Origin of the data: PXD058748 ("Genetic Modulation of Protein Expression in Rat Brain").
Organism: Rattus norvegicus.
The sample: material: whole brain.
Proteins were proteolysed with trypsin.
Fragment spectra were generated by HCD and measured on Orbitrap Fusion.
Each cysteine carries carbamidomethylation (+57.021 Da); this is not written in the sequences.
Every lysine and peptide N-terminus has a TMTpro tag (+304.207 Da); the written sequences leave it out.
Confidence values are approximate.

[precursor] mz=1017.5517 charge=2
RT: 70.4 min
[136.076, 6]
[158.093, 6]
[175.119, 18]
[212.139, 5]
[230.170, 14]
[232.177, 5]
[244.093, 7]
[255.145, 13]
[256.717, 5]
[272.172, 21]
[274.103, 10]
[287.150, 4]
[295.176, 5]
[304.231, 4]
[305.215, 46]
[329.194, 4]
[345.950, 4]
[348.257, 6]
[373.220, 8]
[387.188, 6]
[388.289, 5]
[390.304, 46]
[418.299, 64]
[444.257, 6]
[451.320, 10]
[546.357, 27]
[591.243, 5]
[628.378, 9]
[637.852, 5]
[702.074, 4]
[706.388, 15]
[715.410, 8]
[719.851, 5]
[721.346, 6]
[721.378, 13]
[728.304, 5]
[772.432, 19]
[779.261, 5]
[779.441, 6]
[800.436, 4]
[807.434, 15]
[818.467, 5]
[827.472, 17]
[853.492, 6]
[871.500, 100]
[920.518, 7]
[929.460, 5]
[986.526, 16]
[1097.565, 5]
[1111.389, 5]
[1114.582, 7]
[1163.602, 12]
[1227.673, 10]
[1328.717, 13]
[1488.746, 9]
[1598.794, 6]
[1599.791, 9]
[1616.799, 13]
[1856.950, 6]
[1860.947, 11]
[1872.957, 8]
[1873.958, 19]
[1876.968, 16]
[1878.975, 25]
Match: IQCTLQDVGSALATPR [confident]
Elemental formula: C80[13C]7H149N23[15N]2O28S
Matched intensity: 67%
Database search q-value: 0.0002
Protein: Metabolism of cobalamin associated B (Mmab, A0ABK0L5G5)
Species: Rattus norvegicus
Measured neutral mass: 2033.089 Da
Order not shown by the fragments: A11-L12
Annotation: 871.500: y9 | 418.299: b1 | 390.304: a1 | 305.215: cleaved tag | 546.357: b2 | 272.172: y2 | 772.432: y8 | 175.119: y1 | 986.526: y10 | 706.388: b3 | 807.434: b4 | 1328.717: y13 | 255.145: y2-NH3 | 1616.799: y15 | 1163.602: b7 | 1227.673: y12 | 628.378: y6 | 1599.791: y15-NH3 | 1488.746: y14 | 373.220: y3 | 715.410: y7 | 1114.582: y11 | 920.518: b5 | 244.093: int(QD) | 1598.794: y15-H2O | 444.257: y4 | 779.441: a4 | 853.492: y9-H2O | 158.093: y1-NH3 | 1097.565: y11-NH3